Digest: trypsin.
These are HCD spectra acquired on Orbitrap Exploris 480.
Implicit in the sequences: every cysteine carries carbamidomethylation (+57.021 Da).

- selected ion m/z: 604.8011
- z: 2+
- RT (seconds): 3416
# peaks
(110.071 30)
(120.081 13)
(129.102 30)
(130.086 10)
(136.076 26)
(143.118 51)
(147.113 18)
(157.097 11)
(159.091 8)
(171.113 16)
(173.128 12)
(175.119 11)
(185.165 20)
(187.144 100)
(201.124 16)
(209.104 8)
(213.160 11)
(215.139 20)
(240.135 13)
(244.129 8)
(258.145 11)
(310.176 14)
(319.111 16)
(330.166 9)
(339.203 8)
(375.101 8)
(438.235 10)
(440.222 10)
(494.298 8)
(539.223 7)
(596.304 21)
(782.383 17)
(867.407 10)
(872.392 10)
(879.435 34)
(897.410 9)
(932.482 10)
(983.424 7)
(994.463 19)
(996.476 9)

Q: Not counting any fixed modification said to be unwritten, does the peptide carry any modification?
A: None to report.

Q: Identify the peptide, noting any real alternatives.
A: TIDPWSAYQK, very high

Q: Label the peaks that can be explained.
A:
- 187.144: a2
- 879.435: y7
- 129.102: y1-18
- 136.076: imm(Y)
- 596.304: y5
- 215.139: b2
- 994.463: y8
- 147.113: y1
- 782.383: y6
- 258.145: y2-17
- 130.086: y1-17
- 440.222: y7^2+
- 438.235: y3
- 330.166: b3
- 159.091: imm(W)